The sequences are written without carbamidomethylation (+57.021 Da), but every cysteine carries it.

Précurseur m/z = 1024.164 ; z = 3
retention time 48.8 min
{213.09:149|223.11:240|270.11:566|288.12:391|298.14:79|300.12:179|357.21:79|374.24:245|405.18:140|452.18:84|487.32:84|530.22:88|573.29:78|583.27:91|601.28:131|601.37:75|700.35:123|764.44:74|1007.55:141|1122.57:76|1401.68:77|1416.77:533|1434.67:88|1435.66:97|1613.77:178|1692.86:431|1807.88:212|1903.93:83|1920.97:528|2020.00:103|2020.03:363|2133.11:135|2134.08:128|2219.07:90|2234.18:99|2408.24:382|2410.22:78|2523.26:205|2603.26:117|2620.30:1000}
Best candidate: AESYPDSSTLVIDVAERDDSGVYNINLK (confidence 0.99)
Modifications: none | Calculated monoisotopic mass: 3069.4779 Da | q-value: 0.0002 | Measured neutral mass: 3069.470 Da | Order not shown by the fragments: A1-S3, V14-D18, S20-V22, N26-K28
Matched peaks: 2620.30 (y24), 270.11 (b3-H2O), 1920.97 (y17), 1692.86 (y15), 288.12 (b3), 2408.24 (y22), 2020.03 (y18), 374.24 (y3), 1807.88 (y16), 2523.26 (y23), 300.12 (int(PDS)), 213.09 (int(PD)), 1007.55 (y9), 2133.11 (y19), 601.28 (int(PDSSTL)), 2603.26 (y24-NH3), 2234.18 (y20), 530.22 (b5-H2O), 487.32 (y4), 1903.93 (y17-NH3), 357.21 (y3-NH3), 1122.57 (y10), 601.37 (y5), 764.44 (y6)

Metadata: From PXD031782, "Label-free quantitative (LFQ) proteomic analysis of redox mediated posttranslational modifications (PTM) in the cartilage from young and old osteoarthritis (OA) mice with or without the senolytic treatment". The sample comes from Mus musculus. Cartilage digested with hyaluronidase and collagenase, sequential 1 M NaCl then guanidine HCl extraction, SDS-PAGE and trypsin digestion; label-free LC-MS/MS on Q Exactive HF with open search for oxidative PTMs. Recorded for this sample: strain: C57BL/6; material: knee joint cartilage; health: osteoarthritis (anterior cruciate ligament transection). The sample was digested using trypsin. Instrument of acquisition: Q Exactive HF.